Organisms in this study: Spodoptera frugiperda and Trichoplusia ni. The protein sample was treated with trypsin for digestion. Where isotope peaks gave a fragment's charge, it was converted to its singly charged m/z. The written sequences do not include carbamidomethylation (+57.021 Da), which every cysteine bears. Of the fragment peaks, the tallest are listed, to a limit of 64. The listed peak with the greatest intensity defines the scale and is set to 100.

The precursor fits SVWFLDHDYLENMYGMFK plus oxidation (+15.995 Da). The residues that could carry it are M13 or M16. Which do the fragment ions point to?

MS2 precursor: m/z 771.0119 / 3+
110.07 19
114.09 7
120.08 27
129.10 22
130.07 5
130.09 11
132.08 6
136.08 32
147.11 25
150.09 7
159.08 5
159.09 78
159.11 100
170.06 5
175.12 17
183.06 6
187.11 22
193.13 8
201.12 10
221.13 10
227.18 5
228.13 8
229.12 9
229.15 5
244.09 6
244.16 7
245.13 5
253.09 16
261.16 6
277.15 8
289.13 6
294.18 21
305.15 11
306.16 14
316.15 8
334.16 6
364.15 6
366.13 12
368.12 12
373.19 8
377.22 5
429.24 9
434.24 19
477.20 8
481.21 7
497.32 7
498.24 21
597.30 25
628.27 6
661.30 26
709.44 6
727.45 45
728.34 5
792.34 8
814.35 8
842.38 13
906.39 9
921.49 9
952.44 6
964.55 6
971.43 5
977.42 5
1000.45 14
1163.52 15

The signal assigned to y4 at 498.24 and y5 at 661.30 is compatible with M16 and not with M13. The modification sits at M16, so the peptide is SVWFLDHDYLENMYGM(+15.99)FK.

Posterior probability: 0.99
Ions assigned: y1 = 147.11; y2 = 294.18; y4 = 498.24; y5 = 661.30; y6 = 792.34; y7 = 906.39; b2 = 187.11; b3 = 373.19; b8 = 1000.45; b9 = 1163.52; y1-H2O = 129.10; y1-NH3 = 130.09; y2-NH3 = 277.15; y3-CH4SO = 377.22; y4-CH4SO = 434.24; y5-CH4SO = 597.30; y6-CH4SO = 728.34; y7-CH4SO = 842.38; y8-CH4SO = 971.43; a2 = 159.11; internal LD-CO = 201.12; internal LD = 229.12; internal EN = 244.09; internal DH = 253.09; internal FL = 261.16; internal WF-CO = 306.16; internal WF = 334.16; internal LDHD = 481.21; H immonium = 110.07; F immonium = 120.08; Y immonium = 136.08; W immonium = 159.09